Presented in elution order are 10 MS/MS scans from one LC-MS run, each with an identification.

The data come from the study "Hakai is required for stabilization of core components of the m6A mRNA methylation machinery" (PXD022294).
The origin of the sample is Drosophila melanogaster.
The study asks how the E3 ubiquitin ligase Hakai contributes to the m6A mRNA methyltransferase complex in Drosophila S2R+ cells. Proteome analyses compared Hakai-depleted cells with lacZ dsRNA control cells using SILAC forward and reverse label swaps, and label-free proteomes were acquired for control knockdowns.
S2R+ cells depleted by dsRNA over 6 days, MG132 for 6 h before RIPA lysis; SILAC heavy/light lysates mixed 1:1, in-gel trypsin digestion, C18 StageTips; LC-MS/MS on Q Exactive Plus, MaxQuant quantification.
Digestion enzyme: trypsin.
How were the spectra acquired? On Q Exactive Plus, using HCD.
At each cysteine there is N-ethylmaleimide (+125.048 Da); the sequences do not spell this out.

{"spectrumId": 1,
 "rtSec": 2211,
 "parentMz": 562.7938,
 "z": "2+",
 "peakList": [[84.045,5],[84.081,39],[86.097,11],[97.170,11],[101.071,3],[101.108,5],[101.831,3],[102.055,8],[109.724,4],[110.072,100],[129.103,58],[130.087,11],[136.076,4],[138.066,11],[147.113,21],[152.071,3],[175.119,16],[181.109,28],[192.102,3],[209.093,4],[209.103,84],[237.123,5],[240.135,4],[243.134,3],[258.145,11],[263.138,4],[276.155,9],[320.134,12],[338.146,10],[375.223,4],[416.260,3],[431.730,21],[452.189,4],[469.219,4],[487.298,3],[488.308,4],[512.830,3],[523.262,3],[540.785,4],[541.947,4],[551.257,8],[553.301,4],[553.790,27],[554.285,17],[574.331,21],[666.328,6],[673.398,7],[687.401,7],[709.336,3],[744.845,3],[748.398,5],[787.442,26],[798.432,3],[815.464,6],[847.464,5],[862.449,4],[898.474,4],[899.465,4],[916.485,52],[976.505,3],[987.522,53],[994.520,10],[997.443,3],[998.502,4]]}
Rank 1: HAENVSAQLR
P(correct): 99%
Matched intensity: 63%; Residues the ladder does not order: Q8-L9
Ion assignments: 84.045 -> Imm-E-H2O, 86.097 -> Imm-L/I, 101.071 -> Imm-Q, 102.055 -> Imm-E, 110.072 -> Imm-H, 175.119 -> y1, 181.109 -> a2, 209.103 -> b2, 240.135 -> int. VSA-H2O, 258.145 -> int. VSA, 320.134 -> b3-H2O, 338.146 -> b3, 416.260 -> y3, 452.189 -> b4, 487.298 -> y4, 523.262 -> a5, 551.257 -> b5, 553.790 -> prec-H2O++, 554.285 -> prec-NH3++, 574.331 -> y5, 673.398 -> y6, 787.442 -> y7, 898.474 -> y8-H2O, 899.465 -> y8-NH3, 916.485 -> y8, 987.522 -> y9

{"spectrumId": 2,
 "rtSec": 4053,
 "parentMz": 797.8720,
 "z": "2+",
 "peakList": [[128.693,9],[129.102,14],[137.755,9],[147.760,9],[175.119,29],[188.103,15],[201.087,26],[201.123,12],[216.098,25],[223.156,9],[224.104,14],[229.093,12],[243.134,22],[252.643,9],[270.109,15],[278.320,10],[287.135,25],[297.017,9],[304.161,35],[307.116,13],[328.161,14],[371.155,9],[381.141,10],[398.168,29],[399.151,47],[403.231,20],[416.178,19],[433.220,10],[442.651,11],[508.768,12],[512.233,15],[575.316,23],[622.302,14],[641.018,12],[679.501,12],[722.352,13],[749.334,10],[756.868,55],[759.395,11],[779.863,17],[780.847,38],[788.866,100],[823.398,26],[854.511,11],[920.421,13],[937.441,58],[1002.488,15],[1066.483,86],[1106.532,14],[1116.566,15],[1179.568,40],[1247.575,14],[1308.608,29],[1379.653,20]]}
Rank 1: QSAELENTM(ox)TAVER
P(correct): 99%
Matched intensity: 65%; Residues the ladder does not order: Q1-S2, T10-A11
Ion assignments: 175.119 -> y1, 188.103 -> a2, 201.087 -> int. AE, 216.098 -> b2, 243.134 -> int. EL, 270.109 -> b3-NH3, 287.135 -> b3, 304.161 -> y2, 398.168 -> b4-H2O, 399.151 -> b4-NH3, 403.231 -> y3, 416.178 -> b4, 512.233 -> b5-NH3, 575.316 -> y5, 722.352 -> y6, 759.395 -> y7-CH4SO, 788.866 -> prec-H2O++, 823.398 -> y7, 920.421 -> y8-NH3, 937.441 -> y8, 1002.488 -> y9-CH4SO, 1066.483 -> y9, 1179.568 -> y10, 1308.608 -> y11, 1379.653 -> y12

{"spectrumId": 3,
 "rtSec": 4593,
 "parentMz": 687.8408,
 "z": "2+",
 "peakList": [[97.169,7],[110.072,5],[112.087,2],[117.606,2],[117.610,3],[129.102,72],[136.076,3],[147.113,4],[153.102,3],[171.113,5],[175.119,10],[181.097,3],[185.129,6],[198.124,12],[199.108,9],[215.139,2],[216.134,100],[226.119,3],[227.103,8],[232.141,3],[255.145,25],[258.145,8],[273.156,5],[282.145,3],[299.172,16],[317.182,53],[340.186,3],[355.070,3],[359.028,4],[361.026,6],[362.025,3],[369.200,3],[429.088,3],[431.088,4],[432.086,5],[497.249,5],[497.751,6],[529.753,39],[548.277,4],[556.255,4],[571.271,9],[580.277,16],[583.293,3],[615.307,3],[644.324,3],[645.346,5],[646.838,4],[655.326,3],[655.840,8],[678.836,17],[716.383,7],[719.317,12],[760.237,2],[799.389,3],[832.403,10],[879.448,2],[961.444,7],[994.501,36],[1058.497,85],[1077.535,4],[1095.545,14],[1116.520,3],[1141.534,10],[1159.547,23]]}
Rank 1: SKTPEIYM(ox)AYR
P(correct): 99%
Matched intensity: 69%; Residues the ladder does not order: M8-Y10
Ion assignments: 112.087 -> Imm-R-NH3, 136.076 -> Imm-Y, 175.119 -> y1, 198.124 -> b2-H2O, 199.108 -> b2-NH3, 216.134 -> b2, 227.103 -> int. PE, 299.172 -> b3-H2O, 317.182 -> b3, 340.186 -> int. PEI, 497.751 -> y8-CH4SO++, 529.753 -> y8++, 548.277 -> y9-CH4SO++, 556.255 -> y4, 571.271 -> y9-H2O++, 580.277 -> y9++, 644.324 -> y10++, 655.840 -> prec-CH4SO++, 678.836 -> prec-H2O++, 719.317 -> y5, 832.403 -> y6, 961.444 -> y7, 994.501 -> y8-CH4SO, 1058.497 -> y8, 1095.545 -> y9-CH4SO, 1141.534 -> y9-H2O, 1159.547 -> y9

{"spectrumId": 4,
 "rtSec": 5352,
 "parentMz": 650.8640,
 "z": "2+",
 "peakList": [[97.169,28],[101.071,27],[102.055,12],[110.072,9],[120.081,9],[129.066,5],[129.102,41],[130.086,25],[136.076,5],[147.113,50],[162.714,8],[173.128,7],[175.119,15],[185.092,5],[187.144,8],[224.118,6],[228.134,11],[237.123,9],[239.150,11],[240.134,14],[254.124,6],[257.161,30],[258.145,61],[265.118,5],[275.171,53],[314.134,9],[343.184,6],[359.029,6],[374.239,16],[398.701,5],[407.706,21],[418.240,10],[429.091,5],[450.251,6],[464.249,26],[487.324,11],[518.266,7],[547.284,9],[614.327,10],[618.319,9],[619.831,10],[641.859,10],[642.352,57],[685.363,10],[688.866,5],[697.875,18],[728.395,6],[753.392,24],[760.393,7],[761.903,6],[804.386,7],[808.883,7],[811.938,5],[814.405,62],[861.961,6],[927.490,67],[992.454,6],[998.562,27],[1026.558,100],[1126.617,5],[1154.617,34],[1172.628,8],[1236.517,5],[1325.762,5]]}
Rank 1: NRETIAELVQK
P(correct): 99%
Matched intensity: 70%; Residues the ladder does not order: N1-I5
Ion assignments: 101.071 -> Imm-Q, 102.055 -> Imm-E, 129.102 -> y1-H2O, 130.086 -> y1-NH3, 147.113 -> y1, 228.134 -> int. VQ, 254.124 -> b2-NH3, 257.161 -> y2-H2O, 258.145 -> y2-NH3, 275.171 -> y2, 343.184 -> b6++, 374.239 -> y3, 398.701 -> b7-H2O++, 407.706 -> b7++, 464.249 -> b8++, 487.324 -> y4, 614.327 -> b5, 641.859 -> prec-H2O++, 642.352 -> prec-NH3++, 685.363 -> b6, 814.405 -> b7, 927.490 -> b8, 998.562 -> a9, 1026.558 -> b9, 1126.617 -> a10, 1154.617 -> b10

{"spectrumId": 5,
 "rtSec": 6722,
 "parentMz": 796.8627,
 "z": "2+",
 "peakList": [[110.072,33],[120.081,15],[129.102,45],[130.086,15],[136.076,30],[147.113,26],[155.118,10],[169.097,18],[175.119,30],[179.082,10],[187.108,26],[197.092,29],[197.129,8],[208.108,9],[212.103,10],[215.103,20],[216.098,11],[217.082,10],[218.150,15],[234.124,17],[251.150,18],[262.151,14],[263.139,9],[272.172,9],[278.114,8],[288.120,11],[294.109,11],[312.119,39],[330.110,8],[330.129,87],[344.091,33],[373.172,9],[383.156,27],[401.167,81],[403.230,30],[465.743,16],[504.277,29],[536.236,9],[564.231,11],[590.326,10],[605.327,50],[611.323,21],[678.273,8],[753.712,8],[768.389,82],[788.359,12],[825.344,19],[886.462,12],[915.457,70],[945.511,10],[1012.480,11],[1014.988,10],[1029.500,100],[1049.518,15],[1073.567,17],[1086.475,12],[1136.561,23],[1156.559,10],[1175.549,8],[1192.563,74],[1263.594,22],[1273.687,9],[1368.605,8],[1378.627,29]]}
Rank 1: CDISYTSSVHDLK
P(correct): 90%
Matched intensity: 22%; Residues the ladder does not order: C1-D2, T6-L12
Ion assignments: 110.072 -> Imm-H, 129.102 -> y1-H2O, 130.086 -> y1-NH3, 136.076 -> Imm-Y, 147.113 -> y1, 344.091 -> b2, 768.389 -> y7-NH3, 788.359 -> prec-NH3++, 886.462 -> y8, 1049.518 -> y9, 1136.561 -> y10

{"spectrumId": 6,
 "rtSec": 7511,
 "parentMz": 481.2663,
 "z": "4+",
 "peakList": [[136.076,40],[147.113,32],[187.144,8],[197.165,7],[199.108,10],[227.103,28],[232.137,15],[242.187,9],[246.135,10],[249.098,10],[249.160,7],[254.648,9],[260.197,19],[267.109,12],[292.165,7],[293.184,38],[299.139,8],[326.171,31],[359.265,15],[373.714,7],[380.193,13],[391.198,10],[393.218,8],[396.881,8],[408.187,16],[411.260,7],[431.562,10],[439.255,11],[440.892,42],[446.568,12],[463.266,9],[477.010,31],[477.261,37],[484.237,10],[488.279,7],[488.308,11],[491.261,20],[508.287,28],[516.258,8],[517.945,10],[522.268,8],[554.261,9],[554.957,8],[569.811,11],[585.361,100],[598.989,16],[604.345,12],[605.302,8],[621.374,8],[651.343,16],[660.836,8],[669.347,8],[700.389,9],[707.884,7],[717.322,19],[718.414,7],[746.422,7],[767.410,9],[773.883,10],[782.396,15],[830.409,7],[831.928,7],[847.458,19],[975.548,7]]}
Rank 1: KIEHLYYKFDPEVLK
P(correct): 99%
Matched intensity: 75%; Residues the ladder does not order: K1-I2
Ion assignments: 136.076 -> Imm-Y, 147.113 -> y1, 199.108 -> int. PE-CO, 227.103 -> int. PE, 242.187 -> b2, 246.135 -> b4-NH3++, 249.098 -> int. EH-H2O, 254.648 -> b4++, 260.197 -> y2, 267.109 -> int. EH, 292.165 -> int. YK, 293.184 -> y5++, 326.171 -> int. PEV, 359.265 -> y3, 380.193 -> int. IEH, 391.198 -> int. KFD, 439.255 -> int. PEVL, 446.568 -> b10+++, 477.010 -> prec-NH3++++, 477.261 -> prec-NH3++++ isotope, 488.279 -> y8++, 488.308 -> y4, 491.261 -> b4-NH3, 508.287 -> b4, 517.945 -> y12+++, 554.261 -> int. YKFD, 554.957 -> b13+++, 569.811 -> y9++, 585.361 -> y5, 604.345 -> b5-NH3, 621.374 -> b5, 651.343 -> y10++, 660.836 -> b10-NH3++, 669.347 -> b10++, 700.389 -> y6, 707.884 -> y11++, 767.410 -> b6-NH3, 773.883 -> b12-NH3++, 782.396 -> b12++, 831.928 -> b13++, 847.458 -> y7, 975.548 -> y8

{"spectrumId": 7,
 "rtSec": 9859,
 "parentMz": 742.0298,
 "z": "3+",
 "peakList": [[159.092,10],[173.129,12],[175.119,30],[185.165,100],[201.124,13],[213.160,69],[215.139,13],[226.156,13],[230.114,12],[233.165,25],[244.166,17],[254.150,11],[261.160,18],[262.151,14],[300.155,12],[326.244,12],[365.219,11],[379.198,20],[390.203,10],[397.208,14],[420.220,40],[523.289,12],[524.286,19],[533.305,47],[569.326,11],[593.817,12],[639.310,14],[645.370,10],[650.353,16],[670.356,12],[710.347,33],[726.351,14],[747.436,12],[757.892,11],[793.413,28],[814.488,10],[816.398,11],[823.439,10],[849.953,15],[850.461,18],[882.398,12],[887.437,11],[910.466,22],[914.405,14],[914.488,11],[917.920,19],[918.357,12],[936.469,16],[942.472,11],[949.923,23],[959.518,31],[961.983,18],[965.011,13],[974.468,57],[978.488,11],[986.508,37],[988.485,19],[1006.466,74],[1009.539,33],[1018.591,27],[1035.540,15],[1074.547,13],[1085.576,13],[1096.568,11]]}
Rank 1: IVLAGDHM(ox)QM(ox)SPELFSAFAK
P(correct): 90%
Matched intensity: 38%; Residues the ladder does not order: I1-V2, G5-D6, H7-M10, P12-L14, S16-A17, F18-K20
Ion assignments: 185.165 -> a2, 201.124 -> y2-NH3, 213.160 -> b2, 262.151 -> y5++, 326.244 -> b3, 365.219 -> y3, 390.203 -> int. ELF, 523.289 -> y5, 569.326 -> b6, 670.356 -> y6, 914.405 -> y16++, 917.920 -> y17-CH4SO++, 949.923 -> y17++, 974.468 -> y18-CH4SO++, 1006.466 -> y18++, 1009.539 -> y9, 1096.568 -> y10
Probable second peptide in the scan: GTLIGHNGWVTQIATNPKDPDTIISASR (4+, m/z 741.39): 175.119 -> y1, 420.220 -> y4, 533.305 -> y5, 747.436 -> y7, 936.469 -> b9, 959.518 -> y9, 1035.540 -> b10, 1074.547 -> y10

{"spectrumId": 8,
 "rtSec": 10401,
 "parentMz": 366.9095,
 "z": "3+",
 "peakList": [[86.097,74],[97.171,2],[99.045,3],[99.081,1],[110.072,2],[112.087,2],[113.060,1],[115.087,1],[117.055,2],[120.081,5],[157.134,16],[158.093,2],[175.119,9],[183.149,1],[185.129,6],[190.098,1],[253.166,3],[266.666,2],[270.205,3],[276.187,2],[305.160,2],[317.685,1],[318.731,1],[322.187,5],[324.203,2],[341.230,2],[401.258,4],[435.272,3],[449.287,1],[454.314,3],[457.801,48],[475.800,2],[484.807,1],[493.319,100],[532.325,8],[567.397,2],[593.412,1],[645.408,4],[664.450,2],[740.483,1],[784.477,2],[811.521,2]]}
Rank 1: LALRLPIFR
P(correct): 99%
Matched intensity: 91%; Residues the ladder does not order: none
Ion assignments: 86.097 -> Imm-L/I, 112.087 -> Imm-R-NH3, 120.081 -> Imm-F, 157.134 -> a2, 158.093 -> y1-NH3, 175.119 -> y1, 185.129 -> b2, 266.666 -> y4++, 305.160 -> y2-NH3, 322.187 -> y2, 341.230 -> int. ALR, 401.258 -> y6++, 435.272 -> y3, 449.287 -> y7-NH3++, 454.314 -> b4, 457.801 -> y7++, 484.807 -> y8-NH3++, 493.319 -> y8++, 532.325 -> y4, 567.397 -> b5, 645.408 -> y5, 664.450 -> b6, 784.477 -> y6-NH3

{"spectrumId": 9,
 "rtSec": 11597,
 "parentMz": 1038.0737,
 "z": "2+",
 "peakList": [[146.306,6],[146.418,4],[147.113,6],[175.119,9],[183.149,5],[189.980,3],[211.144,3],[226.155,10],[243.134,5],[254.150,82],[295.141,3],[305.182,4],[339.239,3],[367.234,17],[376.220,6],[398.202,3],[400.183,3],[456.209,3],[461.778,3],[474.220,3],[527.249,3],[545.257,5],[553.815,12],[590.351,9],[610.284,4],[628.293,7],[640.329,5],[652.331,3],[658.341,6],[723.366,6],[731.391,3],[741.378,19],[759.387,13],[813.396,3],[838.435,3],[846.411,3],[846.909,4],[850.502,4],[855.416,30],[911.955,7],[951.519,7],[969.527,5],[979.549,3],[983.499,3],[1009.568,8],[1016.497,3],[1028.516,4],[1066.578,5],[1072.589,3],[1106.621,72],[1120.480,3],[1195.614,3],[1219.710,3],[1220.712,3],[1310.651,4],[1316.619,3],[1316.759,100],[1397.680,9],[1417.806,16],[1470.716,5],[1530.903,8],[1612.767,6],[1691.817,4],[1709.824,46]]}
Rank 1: ASGSLELTPLPPPPTSLEIR
P(correct): 90%
Matched intensity: 49%; Residues the ladder does not order: A1-E6, P12-I19
Ion assignments: 175.119 -> y1, 183.149 -> int. PL-CO, 211.144 -> int. PL, 243.134 -> int. LE, 398.202 -> b5-H2O, 527.249 -> b6-H2O, 545.257 -> b6, 553.815 -> y10++, 640.329 -> b7-H2O, 658.341 -> b7, 731.391 -> a8, 741.378 -> b8-H2O, 759.387 -> b8, 838.435 -> b9-H2O, 951.519 -> b10-H2O, 969.527 -> b10, 1009.568 -> y9, 1066.578 -> b11, 1106.621 -> y10, 1219.710 -> y11, 1220.712 -> y11 isotope, 1316.759 -> y12, 1417.806 -> y13, 1530.903 -> y14

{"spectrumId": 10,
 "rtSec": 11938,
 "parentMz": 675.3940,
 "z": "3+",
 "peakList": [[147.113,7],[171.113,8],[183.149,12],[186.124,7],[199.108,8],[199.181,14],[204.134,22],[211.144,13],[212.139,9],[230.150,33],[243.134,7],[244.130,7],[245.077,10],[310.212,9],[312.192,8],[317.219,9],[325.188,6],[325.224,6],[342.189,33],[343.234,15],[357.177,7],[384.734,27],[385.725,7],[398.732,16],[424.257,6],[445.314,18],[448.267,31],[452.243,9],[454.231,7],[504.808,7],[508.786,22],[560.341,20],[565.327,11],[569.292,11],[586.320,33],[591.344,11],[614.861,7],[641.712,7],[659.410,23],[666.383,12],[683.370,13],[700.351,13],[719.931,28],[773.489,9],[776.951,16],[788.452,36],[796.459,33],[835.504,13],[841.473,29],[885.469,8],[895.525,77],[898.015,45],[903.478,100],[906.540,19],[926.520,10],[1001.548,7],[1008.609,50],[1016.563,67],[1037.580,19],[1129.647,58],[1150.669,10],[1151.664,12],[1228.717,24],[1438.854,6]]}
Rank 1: TKIENPLVLIDEVDKIGK
P(correct): 99%
Matched intensity: 84%; Residues the ladder does not order: none
Ion assignments: 147.113 -> y1, 171.113 -> int. IG, 183.149 -> int. PL-CO, 186.124 -> y2-H2O, 204.134 -> y2, 211.144 -> int. PL, 212.139 -> b2-H2O, 230.150 -> b2, 243.134 -> int. IE, 244.130 -> int. DK, 245.077 -> int. DE, 310.212 -> int. PLV, 317.219 -> y3, 325.188 -> int. NPL, 325.224 -> b3-H2O, 342.189 -> b6++, 343.234 -> b3, 357.177 -> int. IEN, 385.725 -> y7-H2O++, 398.732 -> b7++, 424.257 -> int. NPLV, 445.314 -> y4, 448.267 -> b8++, 452.243 -> y8++, 454.231 -> int. IENP, 504.808 -> b9++, 508.786 -> y9++, 560.341 -> y5, 565.327 -> y10++, 569.292 -> b5-NH3, 586.320 -> b5, 614.861 -> y11++, 641.712 -> y17+++, 659.410 -> y6, 683.370 -> b6, 719.931 -> y13++, 776.951 -> y14++, 788.452 -> y7, 796.459 -> b7, 841.473 -> y15++, 885.469 -> y8-H2O, 895.525 -> b8, 898.015 -> y16++, 903.478 -> y8, 1008.609 -> b9, 1016.563 -> y9, 1129.647 -> y10, 1228.717 -> y11, 1438.854 -> y13